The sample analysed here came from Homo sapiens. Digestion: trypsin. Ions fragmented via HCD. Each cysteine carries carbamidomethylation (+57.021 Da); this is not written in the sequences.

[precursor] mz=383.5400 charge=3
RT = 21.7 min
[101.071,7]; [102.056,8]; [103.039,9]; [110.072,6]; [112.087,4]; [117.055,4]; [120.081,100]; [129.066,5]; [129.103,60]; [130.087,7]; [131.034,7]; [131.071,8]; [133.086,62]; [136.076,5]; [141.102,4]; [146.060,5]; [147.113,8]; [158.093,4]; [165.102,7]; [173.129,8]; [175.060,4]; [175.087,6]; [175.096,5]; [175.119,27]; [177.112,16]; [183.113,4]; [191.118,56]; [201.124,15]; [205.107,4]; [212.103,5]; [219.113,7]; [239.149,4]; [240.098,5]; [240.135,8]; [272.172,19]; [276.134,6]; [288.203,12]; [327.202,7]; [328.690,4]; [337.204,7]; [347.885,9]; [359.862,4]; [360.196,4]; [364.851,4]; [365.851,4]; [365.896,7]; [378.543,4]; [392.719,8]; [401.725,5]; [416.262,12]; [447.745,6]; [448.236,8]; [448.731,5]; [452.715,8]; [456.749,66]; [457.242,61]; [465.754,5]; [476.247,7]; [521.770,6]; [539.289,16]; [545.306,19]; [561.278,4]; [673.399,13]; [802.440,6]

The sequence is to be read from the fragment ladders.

With a charge of 3+, the precursor at m/z 383.5400 amounts to 1147.598 Da as a neutral molecule.

y ladder (C-terminus first), start = water + proton (19.018):
y1 175.119: +156.101 = R
y2 288.203: +113.084 = L/I
y3 416.262: +128.059 = Q
y4 545.306: +129.044 = E
y5 673.399: +128.093 = K
y6 802.440: +129.041 = E
Between the last y ion and the whole peptide (MH+): 346.17 = an unassigned stretch

Together the steps give (346.17 Da)EKEQLR, with each open stretch written as its mass. L = Leu or Ile.

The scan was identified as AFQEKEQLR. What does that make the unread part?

AFQ accounts for the 346.17 gap (calc. 346.164).
The peptide's calculated mass is 1147.599 Da.

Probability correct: 99%
Interpreted peaks: 120.08 = imm(F); 456.75 = y7-H2O²⁺; 457.24 = y7-NH3²⁺; 191.12 = a2; 175.12 = y1; 545.31 = y4; 539.29 = y8²⁺; 673.40 = y5; 416.26 = y3; 288.20 = y2; 102.06 = imm(E); 392.72 = y6-H2O²⁺; 337.20 = y5²⁺; 101.07 = imm(Q); 219.11 = b2; 276.13 = int. FQ; 802.44 = y6; 465.75 = y7²⁺; 401.73 = y6²⁺; 328.69 = y5-NH3²⁺; 158.09 = y1-NH3; 112.09 = imm(R-NH3); 360.20 = y8³⁺+i; 359.86 = y8³⁺